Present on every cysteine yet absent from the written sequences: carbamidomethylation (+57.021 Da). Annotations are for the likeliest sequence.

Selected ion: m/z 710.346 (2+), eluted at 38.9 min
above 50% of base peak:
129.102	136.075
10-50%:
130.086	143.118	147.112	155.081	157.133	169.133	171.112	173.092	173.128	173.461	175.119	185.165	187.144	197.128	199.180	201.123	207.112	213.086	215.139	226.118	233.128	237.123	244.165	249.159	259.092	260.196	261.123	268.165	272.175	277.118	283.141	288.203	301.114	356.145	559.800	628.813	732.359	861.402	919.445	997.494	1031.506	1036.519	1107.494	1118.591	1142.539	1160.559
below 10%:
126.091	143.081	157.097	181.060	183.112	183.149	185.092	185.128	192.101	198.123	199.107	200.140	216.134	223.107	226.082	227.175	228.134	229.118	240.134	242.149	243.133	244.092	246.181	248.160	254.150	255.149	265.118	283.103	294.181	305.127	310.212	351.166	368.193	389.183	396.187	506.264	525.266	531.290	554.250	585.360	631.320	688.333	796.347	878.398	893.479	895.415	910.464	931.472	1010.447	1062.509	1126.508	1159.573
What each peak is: y1 +K (147.112); y2 +V (246.181); y4 +EM (506.264); y6 +PE (732.359); y7 +E (861.402); y9 +GI (1031.506); y10 +Q (1159.573); y11^2 +P (628.813); b2 +YP (261.123); b3 +Q (389.183); b6 +GIE (688.333); y1-18 (129.102); y1-17 (130.086); y10-17 (1142.539); a2 (233.128); PQG internal (283.141); EPE internal (356.145); PQGIE internal (525.266); Imm-Y (136.075)
Leading candidate: YPQGIEPEEMVK
ID confidence: very strong
Theoretical neutral mass: 1418.6752 Da; Share of listed intensity explained: 34%; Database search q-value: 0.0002

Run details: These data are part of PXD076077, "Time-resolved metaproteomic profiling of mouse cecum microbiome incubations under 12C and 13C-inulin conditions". The sample was digested using trypsin. MS/MS on Orbitrap Fusion, fragmentation by HCD.